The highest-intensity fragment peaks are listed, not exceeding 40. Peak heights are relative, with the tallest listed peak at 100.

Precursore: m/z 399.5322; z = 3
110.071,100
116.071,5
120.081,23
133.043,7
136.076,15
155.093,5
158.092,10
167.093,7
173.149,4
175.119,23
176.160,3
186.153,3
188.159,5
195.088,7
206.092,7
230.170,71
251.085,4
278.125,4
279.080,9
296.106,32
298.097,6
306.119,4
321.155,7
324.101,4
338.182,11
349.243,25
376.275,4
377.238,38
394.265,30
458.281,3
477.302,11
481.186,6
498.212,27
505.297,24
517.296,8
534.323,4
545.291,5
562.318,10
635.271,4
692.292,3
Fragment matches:
mz,ion
175.119,y1 +R
338.182,y2 +Y
498.212,y3 +C[Carbamidomethyl]
635.271,y4 +H
692.292,y5 +G
377.238,b1 +[TMT6plex]-F
505.297,b2 +Q
562.318,b3 +G
158.092,y1-NH3
321.155,y2-NH3
481.186,y3-NH3
545.291,b3-NH3
349.243,a1
477.302,a2
534.323,a3
167.093,internal GH-CO
195.088,internal GH
296.106,internal C[Carbamidomethyl]Y-CO
298.097,internal HC[Carbamidomethyl]
324.101,internal C[Carbamidomethyl]Y
110.071,imm(H)
120.081,imm(F)
133.043,imm(C(cam))
136.076,imm(Y)
230.170,tag ion
Candidate sequences:
- [TMT6plex]-FQGHC[Carbamidomethyl]YR | near certain
Calculated mass: 1195.5760 Da; Precursor mass error: -1.0 ppm; Cleavages seen: 6 of 6; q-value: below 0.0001; Precursor neutral mass: 1195.575 Da; Order taken from the database: none

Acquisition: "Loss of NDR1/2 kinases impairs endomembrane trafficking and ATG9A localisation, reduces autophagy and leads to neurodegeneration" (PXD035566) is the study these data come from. Taxonomy: Mus musculus. Sample conditions: strain: C57BL/6J background; material: hippocampus; time: postnatal day 20; extract: total proteome (phospho-enrichment flow-through), high-pH reversed-phase fraction; tmt mix: 5 control and 5 Ndr1/2 double knockout hippocampi; fraction: high-pH fraction 4. The enzyme used for digestion was trypsin. The measurements used Orbitrap Eclipse as the mass spectrometer and HCD for fragmentation.